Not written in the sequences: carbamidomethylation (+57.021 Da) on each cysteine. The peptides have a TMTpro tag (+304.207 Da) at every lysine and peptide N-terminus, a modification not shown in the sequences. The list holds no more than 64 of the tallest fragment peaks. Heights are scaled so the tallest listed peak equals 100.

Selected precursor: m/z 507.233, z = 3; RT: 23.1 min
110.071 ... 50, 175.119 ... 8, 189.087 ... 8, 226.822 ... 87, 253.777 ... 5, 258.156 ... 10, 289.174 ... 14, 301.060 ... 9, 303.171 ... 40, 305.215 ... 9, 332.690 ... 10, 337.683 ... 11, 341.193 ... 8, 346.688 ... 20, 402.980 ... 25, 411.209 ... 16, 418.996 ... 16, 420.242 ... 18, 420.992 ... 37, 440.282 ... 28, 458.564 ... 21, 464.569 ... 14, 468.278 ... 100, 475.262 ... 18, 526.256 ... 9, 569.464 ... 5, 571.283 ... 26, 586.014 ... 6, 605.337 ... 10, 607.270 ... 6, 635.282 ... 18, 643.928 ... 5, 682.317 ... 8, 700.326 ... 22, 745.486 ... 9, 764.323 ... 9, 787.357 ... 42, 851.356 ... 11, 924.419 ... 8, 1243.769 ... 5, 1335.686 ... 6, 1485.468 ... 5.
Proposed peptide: YHSETEM[+15.9949]M[+15.9949]R
Certainty: almost certain, 99%
Other candidates: none close
Modified residues: oxidation on M7 and oxidation on M8
Calculated mass: 1518.6768 Da
Intensity explained: 44%
Backbone bonds with an ion: 6 of 8
Neutral mass: 1518.677 Da
Residues the ladder does not order: T5-E6
Peak assignments:
m/z 175.12: y1
m/z 468.28: b1
m/z 605.34: b2
m/z 303.17: b2++
m/z 346.69: b3++
m/z 411.21: b4++
m/z 526.26: b6++
m/z 258.16: y2-CH4SO
m/z 635.28: y5-CH4SO
m/z 764.32: y6-CH4SO
m/z 851.36: y7-CH4SO
m/z 337.68: b3-H2O++
m/z 440.28: a1
m/z 110.07: immonium H
m/z 305.22: intact tag

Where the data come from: Protease: trypsin. MS instrument: Orbitrap Fusion Lumos.